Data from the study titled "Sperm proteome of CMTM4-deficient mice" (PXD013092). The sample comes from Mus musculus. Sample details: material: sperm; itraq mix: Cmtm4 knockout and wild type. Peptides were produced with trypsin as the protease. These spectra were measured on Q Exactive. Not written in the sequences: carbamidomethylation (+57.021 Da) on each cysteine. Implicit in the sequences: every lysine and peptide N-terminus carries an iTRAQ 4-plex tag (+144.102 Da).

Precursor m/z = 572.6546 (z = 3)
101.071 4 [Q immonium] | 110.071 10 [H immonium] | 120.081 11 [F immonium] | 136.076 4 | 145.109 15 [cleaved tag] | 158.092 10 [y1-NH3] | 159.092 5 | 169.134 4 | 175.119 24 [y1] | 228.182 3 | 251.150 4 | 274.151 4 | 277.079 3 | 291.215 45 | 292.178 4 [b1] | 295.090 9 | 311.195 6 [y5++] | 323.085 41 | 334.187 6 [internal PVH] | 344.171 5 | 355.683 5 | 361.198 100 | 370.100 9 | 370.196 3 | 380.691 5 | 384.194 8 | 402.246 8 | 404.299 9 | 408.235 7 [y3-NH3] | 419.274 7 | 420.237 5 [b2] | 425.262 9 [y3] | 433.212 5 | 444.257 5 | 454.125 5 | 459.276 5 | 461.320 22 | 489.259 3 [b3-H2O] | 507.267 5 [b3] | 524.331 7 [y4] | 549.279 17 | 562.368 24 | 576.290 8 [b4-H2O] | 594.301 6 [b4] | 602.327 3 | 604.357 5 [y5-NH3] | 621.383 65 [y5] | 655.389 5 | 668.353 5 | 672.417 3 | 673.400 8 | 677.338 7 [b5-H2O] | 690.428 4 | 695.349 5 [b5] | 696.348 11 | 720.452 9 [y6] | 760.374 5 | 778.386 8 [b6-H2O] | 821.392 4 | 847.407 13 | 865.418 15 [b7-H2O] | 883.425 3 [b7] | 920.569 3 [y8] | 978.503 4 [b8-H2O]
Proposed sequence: FQSSTTSLVPVHLR
Probability correct: 0.99
Other possibilities: none found
Formula: C74[13C]3H126N21[15N]O22; Mass error: -4.0 ppm; Matched intensity: 38%; Cleavages seen: 12 of 13; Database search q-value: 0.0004; Source protein: Protein MENT (Ment, Q569E4); Residues: 289-302; Measured neutral mass: 1714.942 Da